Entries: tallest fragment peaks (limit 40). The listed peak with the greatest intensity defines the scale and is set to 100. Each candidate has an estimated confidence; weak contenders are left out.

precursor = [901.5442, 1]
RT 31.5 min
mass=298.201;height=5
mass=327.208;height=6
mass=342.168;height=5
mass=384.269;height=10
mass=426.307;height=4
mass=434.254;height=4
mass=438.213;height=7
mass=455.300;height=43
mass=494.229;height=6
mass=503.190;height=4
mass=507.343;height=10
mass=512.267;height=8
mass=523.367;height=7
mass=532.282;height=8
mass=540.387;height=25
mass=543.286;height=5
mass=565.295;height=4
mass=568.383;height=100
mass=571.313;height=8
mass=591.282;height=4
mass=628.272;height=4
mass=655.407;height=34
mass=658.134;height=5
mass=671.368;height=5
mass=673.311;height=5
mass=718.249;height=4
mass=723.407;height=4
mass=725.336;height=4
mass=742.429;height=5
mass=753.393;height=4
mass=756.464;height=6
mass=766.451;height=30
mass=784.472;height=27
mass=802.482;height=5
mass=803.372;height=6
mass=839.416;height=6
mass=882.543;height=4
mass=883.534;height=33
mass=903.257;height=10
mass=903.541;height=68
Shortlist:
* KLAAAISEV - 99%
Molecular formula: C40H72N10O13 | Theoretical neutral mass: 900.5280 Da | Precursor error: +9.9 ppm | Explained intensity: 59% | Bonds covered: 5 of 8 | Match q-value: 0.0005 | From protein: Calpastatin (CAST, P20810) | Protein positions: 534-542 | Precursor neutral mass: 900.537 Da | Residues whose order the peaks leave open: K1-A4
Peak labels:
384.269: b4
455.300: b5
568.383: b6
655.407: b7
784.472: b8
571.313: y6-H2O
766.451: b8-H2O
540.387: a6
756.464: a8
883.534: p-H2O
327.208: int LAAA

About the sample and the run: The origin of the sample is Homo sapiens. The sample: material: pancreatic islets; clinical group: non-diabetic donor; treatment: none (untreated); extract: HLA class I-bound peptides (W6/32 immunoprecipitation). Was there a digestion step? No, the peptides were measured without protease treatment. The mass spectrometer used for acquisition was timsTOF SCP.